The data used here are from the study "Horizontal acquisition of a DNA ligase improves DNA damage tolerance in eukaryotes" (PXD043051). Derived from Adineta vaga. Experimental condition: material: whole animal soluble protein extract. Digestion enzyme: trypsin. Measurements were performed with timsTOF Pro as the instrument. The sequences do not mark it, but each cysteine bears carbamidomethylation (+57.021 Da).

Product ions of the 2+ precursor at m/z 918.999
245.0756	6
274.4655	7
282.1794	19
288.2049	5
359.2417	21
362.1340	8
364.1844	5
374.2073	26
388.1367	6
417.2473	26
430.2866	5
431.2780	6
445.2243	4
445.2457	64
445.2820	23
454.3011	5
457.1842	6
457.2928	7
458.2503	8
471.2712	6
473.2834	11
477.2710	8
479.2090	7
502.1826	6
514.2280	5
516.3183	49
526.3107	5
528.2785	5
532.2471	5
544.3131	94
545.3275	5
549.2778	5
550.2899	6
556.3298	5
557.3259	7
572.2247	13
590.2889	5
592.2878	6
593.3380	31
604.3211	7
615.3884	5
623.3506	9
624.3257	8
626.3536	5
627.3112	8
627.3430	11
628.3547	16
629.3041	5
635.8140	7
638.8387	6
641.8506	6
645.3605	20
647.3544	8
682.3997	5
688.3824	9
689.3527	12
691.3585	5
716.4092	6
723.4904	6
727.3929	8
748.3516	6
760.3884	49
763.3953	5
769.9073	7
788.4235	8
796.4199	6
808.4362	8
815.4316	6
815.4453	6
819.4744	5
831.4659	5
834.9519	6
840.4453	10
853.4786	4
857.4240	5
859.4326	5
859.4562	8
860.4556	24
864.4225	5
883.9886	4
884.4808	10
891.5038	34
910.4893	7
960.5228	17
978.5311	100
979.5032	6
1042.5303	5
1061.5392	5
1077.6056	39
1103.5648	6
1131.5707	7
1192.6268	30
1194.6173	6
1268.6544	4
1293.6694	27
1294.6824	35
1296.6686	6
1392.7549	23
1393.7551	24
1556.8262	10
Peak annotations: -
Leading candidate: unassigned
Observed mass: 1835.983 Da